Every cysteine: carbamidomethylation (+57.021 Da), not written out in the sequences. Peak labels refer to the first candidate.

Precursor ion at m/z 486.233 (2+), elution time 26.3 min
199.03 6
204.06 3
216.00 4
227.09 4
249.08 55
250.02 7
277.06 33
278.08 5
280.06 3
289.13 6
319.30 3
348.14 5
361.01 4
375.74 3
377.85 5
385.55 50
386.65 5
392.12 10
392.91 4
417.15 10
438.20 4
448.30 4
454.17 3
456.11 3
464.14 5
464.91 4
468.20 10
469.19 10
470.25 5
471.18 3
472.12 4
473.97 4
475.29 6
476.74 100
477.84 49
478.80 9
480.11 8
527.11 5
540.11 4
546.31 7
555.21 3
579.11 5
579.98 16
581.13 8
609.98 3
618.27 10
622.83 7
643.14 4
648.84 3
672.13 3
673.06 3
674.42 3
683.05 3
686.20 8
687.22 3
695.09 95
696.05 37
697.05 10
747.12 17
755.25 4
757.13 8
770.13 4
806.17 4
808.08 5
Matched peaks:
m/z 249.08: a2
m/z 277.06: b2
m/z 289.13: y2
m/z 392.12: b3
m/z 417.15: y3
m/z 476.74: prec-H2O 2+
m/z 555.21: b4
m/z 695.09: y5
m/z 696.05: y5 M+1
Rank 1: YLDYQNR
Estimated confidence: 90%
Alternatives: none
Modifications: none | Intensity explained: 47% | Cleavages seen: 4 of 6 | Observed mass: 970.451 Da | Order not fixed by the main ion series: Y1-L2, N6-R7

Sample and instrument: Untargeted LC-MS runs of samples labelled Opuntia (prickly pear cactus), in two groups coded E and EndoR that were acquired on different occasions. Digestion: trypsin. MS2 fragmentation method: CID. Expect fragment mass errors of up to 0.5 m/z.